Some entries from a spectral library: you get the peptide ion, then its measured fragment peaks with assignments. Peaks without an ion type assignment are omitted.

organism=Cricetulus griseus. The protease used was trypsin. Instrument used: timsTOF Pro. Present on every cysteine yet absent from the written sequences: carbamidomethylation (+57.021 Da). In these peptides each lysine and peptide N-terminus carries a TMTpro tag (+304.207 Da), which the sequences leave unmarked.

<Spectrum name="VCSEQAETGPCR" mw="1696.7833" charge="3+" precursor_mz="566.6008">
<mz>175.120 404.286 415.173 472.195 489.225 564.313 590.269 623.356 651.341 719.313 780.389 790.351 918.403</mz>
<intensity>45 62 18 38 41 68 100 15 73 43 68 67 60</intensity>
<assignment>"y1" "b1" "y3-NH3" "y4-NH3" "y4" "b2" "y5" "a3" "b3" "y6" "b4" "y7" "y8"</assignment>
</Spectrum>
Posterior probability: 99%

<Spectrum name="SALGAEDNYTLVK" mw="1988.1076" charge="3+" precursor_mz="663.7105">
<mz>136.076 305.216 392.249 435.288 445.272 451.321 463.283 548.373 550.389 576.365 633.388 676.430 704.425 764.518 805.471 833.467 948.493 1062.539 1308.625</mz>
<intensity>100 5 13 9 4 46 31 8 51 27 71 10 49 26 3 18 33 24 10</intensity>
<assignment>"imm Y" "whole tag" "b1" "a2" "b2-H2O" "y1" "b2" "a3" "y2" "b3" "b4" "a5" "b5" "y4" "a6" "b6" "b7" "b8" "b10-H2O"</assignment>
</Spectrum>
Posterior probability: 99%